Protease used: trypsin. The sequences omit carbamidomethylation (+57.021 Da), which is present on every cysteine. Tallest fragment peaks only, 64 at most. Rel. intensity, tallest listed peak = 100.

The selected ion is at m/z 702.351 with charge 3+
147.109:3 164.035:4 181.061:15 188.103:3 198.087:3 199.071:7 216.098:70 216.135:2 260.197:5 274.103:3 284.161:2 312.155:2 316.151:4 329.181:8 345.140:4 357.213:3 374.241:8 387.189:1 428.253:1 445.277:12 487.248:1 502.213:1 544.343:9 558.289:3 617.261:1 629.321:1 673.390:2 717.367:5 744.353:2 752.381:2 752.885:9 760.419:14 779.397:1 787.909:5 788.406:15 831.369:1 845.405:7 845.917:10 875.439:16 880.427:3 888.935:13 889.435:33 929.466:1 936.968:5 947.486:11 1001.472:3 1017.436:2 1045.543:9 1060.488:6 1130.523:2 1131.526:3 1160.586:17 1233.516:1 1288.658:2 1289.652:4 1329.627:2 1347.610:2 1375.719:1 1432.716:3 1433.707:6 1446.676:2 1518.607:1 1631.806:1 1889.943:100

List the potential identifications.
* SQLSDAAGSKDVADSEVANLK (prob. 0.99)

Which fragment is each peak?
188.103: a2; 198.087: b2-H2O; 199.071: b2-NH3; 216.098: b2; 216.135: SK internal; 260.197: y2; 274.103: SDA internal; 312.155: b3-NH3; 316.151: LSD internal; 329.181: b3; 345.140: SDAA internal; 357.213: y3-NH3; 374.241: y3; 387.189: LSDA internal; 428.253: y4-NH3; 445.277: y4; 544.343: y5; 673.390: y6; 752.381: y15²⁺; 760.419: y7; 779.397: y16-NH3²⁺; 787.909: y16²⁺; 845.405: y17²⁺; 875.439: y8; 880.427: y18-NH3²⁺; 888.935: y18²⁺; 929.466: y9-NH3; 936.968: y19-NH3²⁺; 1045.543: y10; 1060.488: b11; 1160.586: y11; 1288.658: y12; 1375.719: y13; 1432.716: y14; 1889.943: y19